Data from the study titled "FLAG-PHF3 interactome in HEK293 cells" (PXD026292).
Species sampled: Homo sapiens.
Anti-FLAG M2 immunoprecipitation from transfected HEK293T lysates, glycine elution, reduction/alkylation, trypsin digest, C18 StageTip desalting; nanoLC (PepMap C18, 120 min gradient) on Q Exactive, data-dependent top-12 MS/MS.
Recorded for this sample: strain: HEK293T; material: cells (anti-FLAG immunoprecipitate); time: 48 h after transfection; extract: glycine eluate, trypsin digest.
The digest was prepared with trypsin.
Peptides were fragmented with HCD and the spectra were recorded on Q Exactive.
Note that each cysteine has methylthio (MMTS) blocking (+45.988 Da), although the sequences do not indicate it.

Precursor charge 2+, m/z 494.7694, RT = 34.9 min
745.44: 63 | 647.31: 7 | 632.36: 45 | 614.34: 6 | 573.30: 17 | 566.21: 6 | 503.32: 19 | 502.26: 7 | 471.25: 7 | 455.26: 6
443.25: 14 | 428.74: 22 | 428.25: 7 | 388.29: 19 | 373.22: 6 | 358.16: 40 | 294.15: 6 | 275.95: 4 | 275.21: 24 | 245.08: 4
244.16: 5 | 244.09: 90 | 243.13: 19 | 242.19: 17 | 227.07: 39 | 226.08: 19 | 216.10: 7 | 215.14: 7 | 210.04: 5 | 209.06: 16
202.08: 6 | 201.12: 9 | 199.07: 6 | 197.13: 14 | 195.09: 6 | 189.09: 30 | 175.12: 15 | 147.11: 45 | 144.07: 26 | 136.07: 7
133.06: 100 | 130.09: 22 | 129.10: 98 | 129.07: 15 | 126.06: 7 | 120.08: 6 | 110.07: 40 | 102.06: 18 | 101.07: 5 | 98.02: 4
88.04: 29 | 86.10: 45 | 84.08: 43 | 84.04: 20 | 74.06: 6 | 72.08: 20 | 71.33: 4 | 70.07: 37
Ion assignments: 147.11: y1 +K, 275.21: y2 +K, 388.29: y3 +L, 503.32: y4 +D, 632.36: y5 +E, 745.44: y6 +L, 244.09: b2 +DQ, 129.10: y1-H2O, 130.09: y1-NH3, 614.34: y5-H2O, 428.25: y7-H2O 2+, 428.74: y7-NH3 2+, 226.08: b2-H2O, 227.07: b2-NH3, 88.04: a1, 216.10: a2, 215.14: int LE-CO, 242.19: int LK, 243.13: int LE, 245.08: int ED, 358.16: int LED, 471.25: int LEDL, 84.04: imm(E-H2O), 84.08: imm(K-NH3), 86.10: imm(L/I), 101.07: imm(Q), 102.06: imm(E)
Leading candidate: DQLEDLKK, firm
PTMs: none | Molecular formula: C42H73N11O16 | Monoisotopic mass: 987.5237 Da | Precursor error: +0.6 ppm | Explained intensity: 63% | Bond coverage: 6 of 7 | Residues whose order the peaks leave open: D1-Q2